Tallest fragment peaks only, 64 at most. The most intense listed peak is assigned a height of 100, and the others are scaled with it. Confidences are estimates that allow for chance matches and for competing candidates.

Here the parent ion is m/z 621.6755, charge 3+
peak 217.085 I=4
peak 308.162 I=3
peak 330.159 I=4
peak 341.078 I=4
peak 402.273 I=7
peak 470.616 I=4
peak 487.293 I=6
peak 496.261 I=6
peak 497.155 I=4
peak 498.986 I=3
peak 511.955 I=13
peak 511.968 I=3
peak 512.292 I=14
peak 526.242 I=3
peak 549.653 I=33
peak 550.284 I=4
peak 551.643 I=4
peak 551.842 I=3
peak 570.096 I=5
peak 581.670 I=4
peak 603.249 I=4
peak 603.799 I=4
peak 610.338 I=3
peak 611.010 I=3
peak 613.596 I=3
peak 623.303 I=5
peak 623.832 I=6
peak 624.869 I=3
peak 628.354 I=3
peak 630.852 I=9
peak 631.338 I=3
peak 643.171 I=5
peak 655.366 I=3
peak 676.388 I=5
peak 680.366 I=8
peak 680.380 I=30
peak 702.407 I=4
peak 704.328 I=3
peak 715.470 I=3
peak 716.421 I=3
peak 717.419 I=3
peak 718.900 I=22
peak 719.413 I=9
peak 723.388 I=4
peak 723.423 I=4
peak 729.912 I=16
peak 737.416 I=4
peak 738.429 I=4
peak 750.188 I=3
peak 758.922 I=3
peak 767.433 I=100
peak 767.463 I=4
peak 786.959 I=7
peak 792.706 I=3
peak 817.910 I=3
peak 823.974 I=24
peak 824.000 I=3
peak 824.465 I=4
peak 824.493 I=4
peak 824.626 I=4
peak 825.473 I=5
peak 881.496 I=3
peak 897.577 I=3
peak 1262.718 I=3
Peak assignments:
- y4, 402.273
- y7 +SII, 715.470
- y11++, 624.869
- y13++ +ST, 718.900
- y14++ +P, 767.433
- y14+++, 511.955
- y15++ +L, 823.974
- y15+++, 549.653
- y16++ +D, 881.496
- b2 +TD, 217.085
- y14-NH3++, 758.922
- y14+++ 13C, 512.292
Peptide: TDLPSTFEEKSIIKVVG
Estimated confidence: 90%
Modified residues: none
Formula: C84H139N19O28
Calculated mass: 1862.0037 Da
Mass error: +0.5 ppm
Matched intensity: 47%
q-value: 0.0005
Observed mass: 1862.005 Da

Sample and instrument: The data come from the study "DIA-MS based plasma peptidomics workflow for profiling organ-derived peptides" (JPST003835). Biological source: Mus musculus. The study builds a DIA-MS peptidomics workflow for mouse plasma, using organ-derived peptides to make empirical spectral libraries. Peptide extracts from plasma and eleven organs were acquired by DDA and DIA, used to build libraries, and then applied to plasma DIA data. The sample: material: liver; extract: endogenous peptide extract. Peptides analyzed as is, no protease digest. Note that the instrument was timsTOF HT.